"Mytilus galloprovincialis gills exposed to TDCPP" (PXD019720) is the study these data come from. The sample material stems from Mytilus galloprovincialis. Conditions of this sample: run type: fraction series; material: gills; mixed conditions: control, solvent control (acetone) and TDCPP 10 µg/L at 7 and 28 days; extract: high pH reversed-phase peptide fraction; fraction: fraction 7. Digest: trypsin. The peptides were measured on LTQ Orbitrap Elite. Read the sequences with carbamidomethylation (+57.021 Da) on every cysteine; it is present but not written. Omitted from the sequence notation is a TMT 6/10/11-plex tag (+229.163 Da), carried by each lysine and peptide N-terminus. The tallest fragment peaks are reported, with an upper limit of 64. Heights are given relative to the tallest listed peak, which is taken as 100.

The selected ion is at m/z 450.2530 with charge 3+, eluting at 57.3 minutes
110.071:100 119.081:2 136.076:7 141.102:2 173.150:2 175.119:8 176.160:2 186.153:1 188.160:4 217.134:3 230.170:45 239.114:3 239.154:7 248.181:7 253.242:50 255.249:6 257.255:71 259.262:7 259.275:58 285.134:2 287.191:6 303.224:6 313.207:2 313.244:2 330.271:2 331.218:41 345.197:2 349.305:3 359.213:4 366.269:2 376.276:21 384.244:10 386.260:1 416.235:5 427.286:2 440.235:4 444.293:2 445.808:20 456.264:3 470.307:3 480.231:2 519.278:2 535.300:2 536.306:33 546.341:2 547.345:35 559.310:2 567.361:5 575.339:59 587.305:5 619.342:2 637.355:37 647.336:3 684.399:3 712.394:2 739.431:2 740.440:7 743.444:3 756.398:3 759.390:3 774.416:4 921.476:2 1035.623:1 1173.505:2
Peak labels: 376.28 = y1 +K, 536.31 = y2 +C, 637.36 = y3 +T, 774.42 = y4 +H, 921.48 = y5 +F, 331.22 = b1 +T, 575.34 = b3 +PF, 712.39 = b4 +H, 519.28 = y2-NH3, 619.34 = y3-H2O, 756.40 = y4-H2O, 303.22 = a1, 547.35 = a3, 684.40 = a4, 239.11 = int. HT, 285.13 = int. FH, 110.07 = Imm-H, 230.17 = tag ion
Ranked matches:
1. TPFHTCK, almost certain
Modified residues: only the fixed ones | Elemental formula: C55[13C]8H99N13[15N]2O15S | Theoretical neutral mass: 1347.7375 Da | Mass error: -0.2 ppm | Explained intensity: 53% | Backbone bonds with an ion: 6 of 6 | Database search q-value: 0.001 | From protein: Niemann-Pick C2 protein (MGAL_10B001793, A0A8B6F0S7) | Species: Mytilus galloprovincialis | Neutral mass: 1347.737 Da | Residues the ladder does not order: none